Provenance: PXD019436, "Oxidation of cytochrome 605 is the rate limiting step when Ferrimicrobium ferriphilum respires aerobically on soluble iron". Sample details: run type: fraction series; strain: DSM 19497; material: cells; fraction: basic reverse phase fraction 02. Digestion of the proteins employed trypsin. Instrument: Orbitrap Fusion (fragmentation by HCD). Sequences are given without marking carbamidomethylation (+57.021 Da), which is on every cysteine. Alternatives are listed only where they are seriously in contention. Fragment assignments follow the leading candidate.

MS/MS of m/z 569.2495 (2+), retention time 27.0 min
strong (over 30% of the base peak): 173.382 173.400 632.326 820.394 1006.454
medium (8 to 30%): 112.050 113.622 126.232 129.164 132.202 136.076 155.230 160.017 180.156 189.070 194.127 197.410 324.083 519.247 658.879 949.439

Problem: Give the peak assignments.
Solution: y9 = 1006.45, y7 = 820.39, y5 = 632.33, b2 = 189.07, y8 = 949.44, y4 = 519.25

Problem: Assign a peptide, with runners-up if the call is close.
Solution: MGEGMLDEQK (confidence 0.99)

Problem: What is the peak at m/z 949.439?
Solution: The ion y8 gives the peak at m/z 949.439; it corresponds to the last 8 residues (EGMLDEQK), charge 1+.

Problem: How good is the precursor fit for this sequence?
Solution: Since the calculated m/z is 569.2494, the error works out to +0.2 ppm.